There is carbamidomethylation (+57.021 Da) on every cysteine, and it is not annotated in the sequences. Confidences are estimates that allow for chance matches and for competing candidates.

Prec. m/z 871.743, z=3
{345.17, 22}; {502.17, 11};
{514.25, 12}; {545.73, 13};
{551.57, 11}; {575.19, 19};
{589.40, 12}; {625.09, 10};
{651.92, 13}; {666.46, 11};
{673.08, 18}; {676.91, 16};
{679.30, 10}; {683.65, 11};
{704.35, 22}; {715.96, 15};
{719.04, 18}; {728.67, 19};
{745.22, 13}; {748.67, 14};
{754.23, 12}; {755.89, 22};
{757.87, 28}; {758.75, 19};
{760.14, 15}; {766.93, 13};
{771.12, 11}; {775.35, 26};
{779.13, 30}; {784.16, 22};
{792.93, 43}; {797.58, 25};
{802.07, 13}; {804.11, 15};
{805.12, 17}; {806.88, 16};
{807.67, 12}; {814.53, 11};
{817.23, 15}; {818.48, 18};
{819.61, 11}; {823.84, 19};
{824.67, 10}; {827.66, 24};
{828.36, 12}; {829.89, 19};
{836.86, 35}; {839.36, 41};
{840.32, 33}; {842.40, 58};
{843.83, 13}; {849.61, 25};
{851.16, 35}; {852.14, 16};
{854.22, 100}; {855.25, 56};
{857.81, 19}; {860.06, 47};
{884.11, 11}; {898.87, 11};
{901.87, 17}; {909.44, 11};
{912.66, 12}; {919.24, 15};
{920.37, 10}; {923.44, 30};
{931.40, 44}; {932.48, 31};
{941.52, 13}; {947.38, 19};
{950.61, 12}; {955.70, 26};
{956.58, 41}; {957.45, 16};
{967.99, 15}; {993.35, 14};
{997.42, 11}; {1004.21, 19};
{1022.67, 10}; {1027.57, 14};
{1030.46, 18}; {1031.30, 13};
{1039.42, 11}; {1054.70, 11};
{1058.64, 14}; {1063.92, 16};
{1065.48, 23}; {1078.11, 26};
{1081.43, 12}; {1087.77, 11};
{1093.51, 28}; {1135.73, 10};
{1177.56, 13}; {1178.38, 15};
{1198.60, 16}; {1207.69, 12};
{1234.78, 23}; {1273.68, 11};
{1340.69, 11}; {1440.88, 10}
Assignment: GDYDHLPEQAFYM[+15.9949]VGGIDEAIEK (0.90)
Mods: oxidation on M13 | Chemical formula: C116H169N27O40S | Share of listed intensity explained: 13% | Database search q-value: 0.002 | Neutral mass: 2612.207 Da | Residues whose order the peaks leave open: G1-E8, Q9-F11, D18-K23
Ions assigned: 931.40: y9, 932.48: y9+i, 955.70: b17^2, 704.35: y6, 1030.46: y10, 719.04: b12^2, 1177.56: y11, 1031.30: y10+i, 843.83: y15^2, 589.40: y5 or y11^2, 1273.68: b11, 898.87: b16^2, 1340.69: y12

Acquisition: Recorded for this sample: organism: Azotobacter chroococcum; strain: NCIMB 8003; material: cells. The proteins were cleaved with trypsin. Instrument: Orbitrap Fusion; fragmentation: CID. Expect fragment mass errors of up to 0.5 m/z.